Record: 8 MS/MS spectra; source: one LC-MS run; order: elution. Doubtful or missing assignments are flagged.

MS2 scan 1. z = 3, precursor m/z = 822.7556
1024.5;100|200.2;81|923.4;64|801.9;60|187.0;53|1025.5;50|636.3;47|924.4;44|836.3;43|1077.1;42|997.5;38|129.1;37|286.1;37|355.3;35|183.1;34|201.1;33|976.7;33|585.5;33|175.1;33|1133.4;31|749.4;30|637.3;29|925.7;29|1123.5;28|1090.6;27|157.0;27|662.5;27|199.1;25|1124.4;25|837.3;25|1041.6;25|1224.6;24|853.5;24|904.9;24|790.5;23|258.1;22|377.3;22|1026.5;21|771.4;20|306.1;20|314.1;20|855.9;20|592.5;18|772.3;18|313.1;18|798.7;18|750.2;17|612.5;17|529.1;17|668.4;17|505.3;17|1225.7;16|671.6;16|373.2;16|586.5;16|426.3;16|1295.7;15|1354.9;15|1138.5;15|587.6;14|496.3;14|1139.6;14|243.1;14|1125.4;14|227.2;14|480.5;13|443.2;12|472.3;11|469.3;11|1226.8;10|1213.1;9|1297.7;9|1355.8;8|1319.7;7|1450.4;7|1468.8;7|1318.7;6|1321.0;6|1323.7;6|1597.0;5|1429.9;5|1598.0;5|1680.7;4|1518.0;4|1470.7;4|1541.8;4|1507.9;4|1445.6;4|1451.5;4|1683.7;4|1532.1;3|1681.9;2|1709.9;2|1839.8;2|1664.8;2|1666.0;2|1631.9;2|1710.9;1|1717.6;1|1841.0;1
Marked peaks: y1-H2O = 157.0, y1 = 175.1, b2 = 187.0, a3 = 258.1, b3 = 286.1, y2 = 306.1, b4 = 373.2, y3 = 377.3, b5 = 472.3, y4 = 505.3, b11++ = 585.5, y5 = 636.3, b13-H2O++ = 662.5, b13++ = 671.6, y6 = 749.4, y6 isotope = 750.2, b15++ = 771.4, y7 = 836.3, y7 isotope = 837.3, y16++ = 904.9, y8 = 923.4, y8 isotope = 924.4, y9 = 1024.5, y9 isotope = 1025.5, b10 = 1041.6, y20++ = 1090.6, y10 = 1123.5, y10 isotope = 1124.4, y11 = 1224.6, y11 isotope = 1225.7, y12 = 1295.7, b13-H2O = 1323.7, b15 = 1541.8, y15 = 1680.7, y15 isotope = 1681.9
Candidate: GEVSVALKEQQATVTSSIMQAMR isolated at M+2 (very strong, 99%)

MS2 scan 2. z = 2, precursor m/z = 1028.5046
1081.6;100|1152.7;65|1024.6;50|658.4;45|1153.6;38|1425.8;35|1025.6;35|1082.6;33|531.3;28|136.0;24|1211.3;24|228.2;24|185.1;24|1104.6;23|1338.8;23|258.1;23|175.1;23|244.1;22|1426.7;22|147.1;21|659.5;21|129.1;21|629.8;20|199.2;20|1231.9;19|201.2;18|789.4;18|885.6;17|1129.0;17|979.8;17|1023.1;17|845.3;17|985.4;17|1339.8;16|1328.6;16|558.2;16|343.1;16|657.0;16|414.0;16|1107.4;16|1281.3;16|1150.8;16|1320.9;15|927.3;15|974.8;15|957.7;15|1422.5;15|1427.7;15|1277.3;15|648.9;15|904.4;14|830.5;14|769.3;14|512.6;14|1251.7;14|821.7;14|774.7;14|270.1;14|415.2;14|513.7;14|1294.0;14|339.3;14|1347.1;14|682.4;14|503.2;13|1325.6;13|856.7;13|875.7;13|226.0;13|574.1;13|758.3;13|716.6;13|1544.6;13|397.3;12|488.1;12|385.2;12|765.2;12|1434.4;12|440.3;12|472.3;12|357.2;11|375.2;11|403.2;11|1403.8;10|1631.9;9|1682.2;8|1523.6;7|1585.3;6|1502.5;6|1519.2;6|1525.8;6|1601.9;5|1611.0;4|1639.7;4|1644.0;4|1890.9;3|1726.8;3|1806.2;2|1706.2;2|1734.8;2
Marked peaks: y1 = 175.1, b2 = 228.2, y2-H2O = 270.1, b3-H2O = 339.3, b3 = 357.2, a5 = 503.2, b5 = 531.3, y6 = 658.4, y6 isotope = 659.5, y8 = 830.5, y10 = 1024.6, y10 isotope = 1025.6, y11 = 1081.6, y11 isotope = 1082.6, y12 = 1152.7, y12 isotope = 1153.6, y13 = 1338.8, y13 isotope = 1339.8, y14 = 1425.8, y14 isotope = 1426.7
Candidate: VQECAVSWAGPPGDLGAEIR isolated at M+1 (very strong, 99%)

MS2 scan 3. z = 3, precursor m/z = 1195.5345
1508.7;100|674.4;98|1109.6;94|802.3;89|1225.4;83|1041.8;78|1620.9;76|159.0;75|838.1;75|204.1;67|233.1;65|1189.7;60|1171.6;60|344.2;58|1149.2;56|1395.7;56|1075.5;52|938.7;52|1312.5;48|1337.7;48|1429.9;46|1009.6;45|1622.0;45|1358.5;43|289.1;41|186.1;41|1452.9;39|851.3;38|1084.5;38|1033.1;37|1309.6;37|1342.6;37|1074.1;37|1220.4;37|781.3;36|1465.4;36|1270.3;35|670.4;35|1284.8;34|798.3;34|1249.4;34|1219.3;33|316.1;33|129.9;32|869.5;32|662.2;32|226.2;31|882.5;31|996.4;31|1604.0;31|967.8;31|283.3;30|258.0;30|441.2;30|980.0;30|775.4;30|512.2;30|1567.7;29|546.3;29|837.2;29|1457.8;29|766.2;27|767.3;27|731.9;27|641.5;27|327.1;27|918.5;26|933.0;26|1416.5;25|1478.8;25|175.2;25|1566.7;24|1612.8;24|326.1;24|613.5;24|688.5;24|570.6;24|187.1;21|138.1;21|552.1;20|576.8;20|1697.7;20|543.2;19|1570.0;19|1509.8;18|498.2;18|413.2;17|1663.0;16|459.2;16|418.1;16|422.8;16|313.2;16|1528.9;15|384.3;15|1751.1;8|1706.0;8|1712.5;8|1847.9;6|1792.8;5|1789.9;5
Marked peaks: y1 = 175.2, y2 = 289.1, b4-H2O = 326.1, b4-NH3 = 327.1, b4 = 344.2, a5 = 413.2, y3 = 418.1, b5 = 441.2, y4 = 546.3, b6-NH3 = 552.1, y6 = 674.4, b9 = 798.3, y7 = 802.3, b10 = 869.5, b20++ = 1009.6, y10 = 1109.6, p-H2O+++ = 1189.7, y12 = 1337.7, y24++ = 1358.5, y26++ = 1429.9, y13 = 1452.9, b16-NH3 = 1457.8, y27++ = 1465.4, y28++ = 1508.7, y14 = 1567.7, b33++ = 1706.0
Candidate: ASGQPQSAAASGDKAFEDWLN[Deamidated]DDLGSYQGAQENR (moderate, 65%) or ASGQPQSAAASGDKAFEDWLNDDLGSYQGAQENR isolated at M+1 (very weak, 20%)
Either deamidation, or the instrument picked a heavier isotope.

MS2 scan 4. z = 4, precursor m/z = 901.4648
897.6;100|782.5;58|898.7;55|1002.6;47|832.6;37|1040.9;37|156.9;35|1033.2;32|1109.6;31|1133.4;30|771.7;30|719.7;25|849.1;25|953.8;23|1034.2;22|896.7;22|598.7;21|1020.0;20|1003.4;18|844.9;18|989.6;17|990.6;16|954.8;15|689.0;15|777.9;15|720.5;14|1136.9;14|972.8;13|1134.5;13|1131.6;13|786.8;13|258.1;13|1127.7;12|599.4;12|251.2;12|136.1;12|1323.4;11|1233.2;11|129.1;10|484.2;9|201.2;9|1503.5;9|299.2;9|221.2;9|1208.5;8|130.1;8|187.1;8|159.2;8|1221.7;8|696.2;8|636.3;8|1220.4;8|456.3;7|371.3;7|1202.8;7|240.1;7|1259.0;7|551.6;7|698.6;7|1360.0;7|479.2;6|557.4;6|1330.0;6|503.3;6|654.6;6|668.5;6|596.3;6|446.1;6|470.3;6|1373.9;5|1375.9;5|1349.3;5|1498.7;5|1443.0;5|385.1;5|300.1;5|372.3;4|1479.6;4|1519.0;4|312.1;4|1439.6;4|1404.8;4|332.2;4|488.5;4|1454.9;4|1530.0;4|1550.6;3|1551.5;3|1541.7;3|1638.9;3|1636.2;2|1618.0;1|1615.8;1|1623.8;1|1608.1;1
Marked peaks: no ion series assigned
Candidate: no reliable match

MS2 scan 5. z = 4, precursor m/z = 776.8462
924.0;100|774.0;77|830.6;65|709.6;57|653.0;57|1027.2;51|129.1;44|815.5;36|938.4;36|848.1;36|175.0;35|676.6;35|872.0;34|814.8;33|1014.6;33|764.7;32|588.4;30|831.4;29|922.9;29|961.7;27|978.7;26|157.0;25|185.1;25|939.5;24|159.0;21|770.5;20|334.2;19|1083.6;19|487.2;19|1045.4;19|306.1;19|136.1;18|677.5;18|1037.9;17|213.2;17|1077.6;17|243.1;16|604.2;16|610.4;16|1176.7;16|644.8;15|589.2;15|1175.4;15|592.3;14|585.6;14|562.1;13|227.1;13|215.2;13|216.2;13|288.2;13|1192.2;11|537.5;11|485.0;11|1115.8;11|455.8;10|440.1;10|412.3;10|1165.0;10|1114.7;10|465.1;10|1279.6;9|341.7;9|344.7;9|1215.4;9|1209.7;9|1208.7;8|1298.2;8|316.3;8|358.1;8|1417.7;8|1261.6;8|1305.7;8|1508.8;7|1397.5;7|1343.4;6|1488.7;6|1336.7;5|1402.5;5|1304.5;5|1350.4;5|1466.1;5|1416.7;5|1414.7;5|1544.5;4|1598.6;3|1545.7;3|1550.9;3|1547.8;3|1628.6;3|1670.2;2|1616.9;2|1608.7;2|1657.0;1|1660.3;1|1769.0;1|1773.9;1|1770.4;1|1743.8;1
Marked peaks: immonium Y = 136.1, y1 = 175.0, y3++ = 213.2, y2 = 288.2, y4 = 588.4, b17+++ = 676.6, b8 = 938.4, b8 isotope = 939.5, y16++ = 961.7, y17++ = 1027.2, y9 = 1077.6, y18++ = 1083.6, y10 = 1208.7, y11-H2O = 1261.6, y11 = 1279.6, y12 = 1416.7, y13 = 1544.5
Candidate: GYDRDIAFIMDDFQHAMSDSEAYHLR isolated at M+1 (very strong, 98%)

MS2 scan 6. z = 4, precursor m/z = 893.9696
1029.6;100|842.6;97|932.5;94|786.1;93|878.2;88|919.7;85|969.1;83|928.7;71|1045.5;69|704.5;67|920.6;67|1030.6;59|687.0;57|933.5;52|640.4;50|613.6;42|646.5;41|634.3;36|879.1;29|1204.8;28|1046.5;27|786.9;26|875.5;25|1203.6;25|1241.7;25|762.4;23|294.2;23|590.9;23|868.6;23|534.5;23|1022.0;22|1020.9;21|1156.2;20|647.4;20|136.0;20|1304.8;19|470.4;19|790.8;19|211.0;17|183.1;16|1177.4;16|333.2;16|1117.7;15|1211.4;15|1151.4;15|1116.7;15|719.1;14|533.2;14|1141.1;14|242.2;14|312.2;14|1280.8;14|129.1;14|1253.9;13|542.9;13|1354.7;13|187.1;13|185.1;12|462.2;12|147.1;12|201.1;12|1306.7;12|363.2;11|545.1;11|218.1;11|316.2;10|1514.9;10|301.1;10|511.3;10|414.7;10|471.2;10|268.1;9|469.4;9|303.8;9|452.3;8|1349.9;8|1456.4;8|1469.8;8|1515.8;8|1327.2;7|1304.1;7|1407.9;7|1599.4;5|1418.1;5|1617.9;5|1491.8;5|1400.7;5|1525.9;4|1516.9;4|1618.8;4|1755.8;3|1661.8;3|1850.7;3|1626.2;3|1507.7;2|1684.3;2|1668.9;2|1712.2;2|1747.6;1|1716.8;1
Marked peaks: y1-H2O = 129.1, immonium Y = 136.0, y1 = 147.1, y2-NH3 = 201.1, y2 = 218.1, y3-NH3 = 316.2, y3 = 333.2, y4 = 462.2, b8++ = 470.4, y5 = 533.2, b9++ = 534.5, b10++ = 590.9, y6 = 634.3, b11++ = 640.4, b18+++ = 687.0, b12++ = 704.5, b19+++ = 719.1, y7 = 762.4, b13++ = 786.1, b14++ = 842.6, y8 = 875.5, b15++ = 878.2, b16-H2O++ = 919.7, b16++ = 928.7, y9 = 932.5, y9 isotope = 933.5, b17-H2O++ = 969.1, b18++ = 1029.6, y10 = 1045.5, y10 isotope = 1046.5, y11 = 1116.7, y12 = 1203.6, y13 = 1304.8, y14-NH3 = 1400.7, b12 = 1407.9, b27++ = 1469.8, y15 = 1514.9, y15 isotope = 1515.8, y29-H2O++ = 1525.9, y16 = 1617.9, y16 isotope = 1618.8, y31++ = 1661.8, y17 = 1716.8
Candidate: SYRPGQHIQLVQYLATVCPLTSALGLQTAEDAK isolated at M+1 (very strong, 99%)

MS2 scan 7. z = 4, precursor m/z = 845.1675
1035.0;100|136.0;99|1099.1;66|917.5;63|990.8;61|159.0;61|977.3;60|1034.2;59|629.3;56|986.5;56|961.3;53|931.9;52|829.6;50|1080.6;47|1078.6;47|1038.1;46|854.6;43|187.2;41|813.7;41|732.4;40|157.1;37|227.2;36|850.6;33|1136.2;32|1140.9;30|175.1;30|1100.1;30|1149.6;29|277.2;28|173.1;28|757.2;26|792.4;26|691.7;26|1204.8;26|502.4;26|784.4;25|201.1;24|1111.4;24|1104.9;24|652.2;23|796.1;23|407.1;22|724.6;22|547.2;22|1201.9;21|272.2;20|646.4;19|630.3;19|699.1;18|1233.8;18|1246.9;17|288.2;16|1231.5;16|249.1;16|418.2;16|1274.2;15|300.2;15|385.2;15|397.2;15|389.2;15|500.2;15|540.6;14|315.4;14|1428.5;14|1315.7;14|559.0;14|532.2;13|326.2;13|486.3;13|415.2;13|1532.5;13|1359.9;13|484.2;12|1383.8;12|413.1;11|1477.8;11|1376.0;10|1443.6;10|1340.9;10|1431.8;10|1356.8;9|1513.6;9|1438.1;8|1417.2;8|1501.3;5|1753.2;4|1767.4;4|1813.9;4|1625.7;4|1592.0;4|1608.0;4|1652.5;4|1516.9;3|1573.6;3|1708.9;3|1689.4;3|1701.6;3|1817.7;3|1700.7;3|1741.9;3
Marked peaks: immonium Y = 136.0, y1-H2O = 157.1, immonium W = 159.0, y1 = 175.1, b2 = 187.2, y3++ = 201.1, y2 = 288.2, y5++ = 315.4, b4-H2O = 385.2, b5 = 532.2, y5 = 629.3, y5 isotope = 630.3, y6 = 732.4, y21+++ = 829.6, b14++ = 850.6, y8 = 917.5, y16++ = 931.9, b17-H2O++ = 977.3, y9 = 1080.6, b19++ = 1099.1
Candidate: VSSEEEKTEHLLMWLSAPEVYANCPMLLR isolated at M+2 (very strong, 99%)

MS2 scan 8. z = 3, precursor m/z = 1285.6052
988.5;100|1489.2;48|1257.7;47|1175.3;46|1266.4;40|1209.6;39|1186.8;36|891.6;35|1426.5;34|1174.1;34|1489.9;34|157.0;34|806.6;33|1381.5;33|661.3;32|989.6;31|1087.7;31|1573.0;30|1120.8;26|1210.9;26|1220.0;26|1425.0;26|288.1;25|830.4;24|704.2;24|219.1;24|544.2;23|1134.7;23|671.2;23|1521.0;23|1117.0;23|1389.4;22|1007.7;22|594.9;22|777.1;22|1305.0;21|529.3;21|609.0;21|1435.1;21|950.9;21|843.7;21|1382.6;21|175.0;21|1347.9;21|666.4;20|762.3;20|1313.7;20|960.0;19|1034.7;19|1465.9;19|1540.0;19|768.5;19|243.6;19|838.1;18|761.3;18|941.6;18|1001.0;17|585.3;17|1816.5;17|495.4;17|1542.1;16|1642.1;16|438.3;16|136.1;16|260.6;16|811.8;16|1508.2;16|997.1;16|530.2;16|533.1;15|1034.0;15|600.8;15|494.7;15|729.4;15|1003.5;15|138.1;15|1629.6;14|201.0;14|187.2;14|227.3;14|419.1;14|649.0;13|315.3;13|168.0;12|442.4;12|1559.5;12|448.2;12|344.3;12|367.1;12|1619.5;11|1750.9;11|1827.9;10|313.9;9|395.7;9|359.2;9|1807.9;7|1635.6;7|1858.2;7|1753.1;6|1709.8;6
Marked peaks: y1-H2O = 157.0, y1 = 175.0, b2 = 219.1, b3-H2O = 288.1, y11++ = 609.0, y6 = 661.3, b6 = 666.4, b7-H2O = 761.3, b7-NH3 = 762.3, y8 = 891.6, y9 = 988.5, y9 isotope = 989.6, y10 = 1087.7, y20++ = 1117.0, y22++ = 1174.1, y23++ = 1209.6, y24++ = 1266.4, y26++ = 1381.5, y27++ or b27-H2O++ = 1425.0, y28++ = 1489.2, b29++ = 1540.0, y14 = 1573.0, y32++ = 1709.8
Candidate: SMSMNDLVQSMVLAGGQWTGSTENLEVPDDISTGKR isolated at M+1 (weak, 50%) or SMSMNDLVQ[Deamidated]SMVLAGGQWTGSTENLEVPDDISTGKR (weak, 45%)
Either deamidation, or the instrument picked a heavier isotope.

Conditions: Organism of origin: Mus musculus. The sample: strain: Swiss; material: brain synaptic membrane fraction; time: postnatal day 15. Enzyme used for proteolysis: trypsin. Acquired on Orbitrap Fusion with HCD. MS2 resolution: low (0.5 m/z tolerance).